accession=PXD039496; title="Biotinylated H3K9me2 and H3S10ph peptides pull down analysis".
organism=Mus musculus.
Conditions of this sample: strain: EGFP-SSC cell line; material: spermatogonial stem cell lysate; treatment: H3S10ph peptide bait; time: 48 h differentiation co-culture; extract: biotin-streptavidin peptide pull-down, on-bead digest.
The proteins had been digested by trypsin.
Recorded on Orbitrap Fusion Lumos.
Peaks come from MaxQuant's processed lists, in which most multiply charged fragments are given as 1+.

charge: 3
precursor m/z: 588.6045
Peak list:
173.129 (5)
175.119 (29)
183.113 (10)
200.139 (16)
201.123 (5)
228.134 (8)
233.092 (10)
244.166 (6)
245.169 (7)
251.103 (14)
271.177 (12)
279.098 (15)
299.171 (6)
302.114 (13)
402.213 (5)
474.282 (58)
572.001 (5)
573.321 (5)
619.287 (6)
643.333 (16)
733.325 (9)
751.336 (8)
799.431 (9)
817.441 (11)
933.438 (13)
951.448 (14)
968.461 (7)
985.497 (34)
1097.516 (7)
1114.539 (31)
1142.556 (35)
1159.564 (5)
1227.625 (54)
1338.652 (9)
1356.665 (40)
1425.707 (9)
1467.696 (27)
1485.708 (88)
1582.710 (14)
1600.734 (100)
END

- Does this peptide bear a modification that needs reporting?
  None.

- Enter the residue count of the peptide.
  14 residues.

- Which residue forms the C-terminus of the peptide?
  The residue is arginine (R).

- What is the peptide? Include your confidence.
  YDEELEGERPHSFR, probability 99%

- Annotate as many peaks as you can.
  175.119	y1
251.103	a2
279.098	b2
643.333	y5
799.431	y6
968.461	y8-NH3
985.497	y8
1097.516	y9-NH3
1114.539	y9
1227.625	y10
1338.652	y11-H2O
1356.665	y11
1467.696	y12-H2O
1485.708	y12
1582.710	y13-H2O
1600.734	y13